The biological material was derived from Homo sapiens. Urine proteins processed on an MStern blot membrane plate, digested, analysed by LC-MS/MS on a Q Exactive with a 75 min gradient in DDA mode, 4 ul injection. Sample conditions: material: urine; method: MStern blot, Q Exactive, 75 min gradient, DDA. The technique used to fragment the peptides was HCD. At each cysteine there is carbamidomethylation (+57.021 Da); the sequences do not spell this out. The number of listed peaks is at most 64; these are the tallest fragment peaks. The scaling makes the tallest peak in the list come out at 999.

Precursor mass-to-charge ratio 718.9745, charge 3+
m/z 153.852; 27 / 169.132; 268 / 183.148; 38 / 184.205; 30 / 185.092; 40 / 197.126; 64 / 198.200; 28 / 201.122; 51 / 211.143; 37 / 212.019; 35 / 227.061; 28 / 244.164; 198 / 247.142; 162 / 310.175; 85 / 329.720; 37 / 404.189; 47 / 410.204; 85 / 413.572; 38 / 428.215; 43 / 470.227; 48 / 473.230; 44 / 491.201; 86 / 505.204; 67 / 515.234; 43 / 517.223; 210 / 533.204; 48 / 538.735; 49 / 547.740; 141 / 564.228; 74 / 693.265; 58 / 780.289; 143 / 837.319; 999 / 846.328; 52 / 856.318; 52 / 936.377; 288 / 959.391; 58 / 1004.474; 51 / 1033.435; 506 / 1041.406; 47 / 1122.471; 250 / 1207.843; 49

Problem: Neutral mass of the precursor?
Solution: Result 2153.902 Da; calc: (m/z − 1.00728) × 3.

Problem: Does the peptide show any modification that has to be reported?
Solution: No modification to report.

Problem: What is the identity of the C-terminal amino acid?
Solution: Lysine, i.e. K.

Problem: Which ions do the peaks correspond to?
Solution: 244.16 -> y2, 404.19 -> y3, 564.23 -> y4, 693.27 -> y5, 780.29 -> y6, 837.32 -> y7, 936.38 -> y8, 1033.44 -> y9, 517.22 -> y9++, 211.14 -> b2, 1122.47 -> b9, 183.15 -> a2, 169.13 -> int(PV-CO), 185.09 -> int(PS), 197.13 -> int(PV), 505.20 -> int(SCKE)

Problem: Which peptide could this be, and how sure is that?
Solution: LPSCKEDEYPVGSECCPK
Reliability: 0.99

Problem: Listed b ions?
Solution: b2 and b9.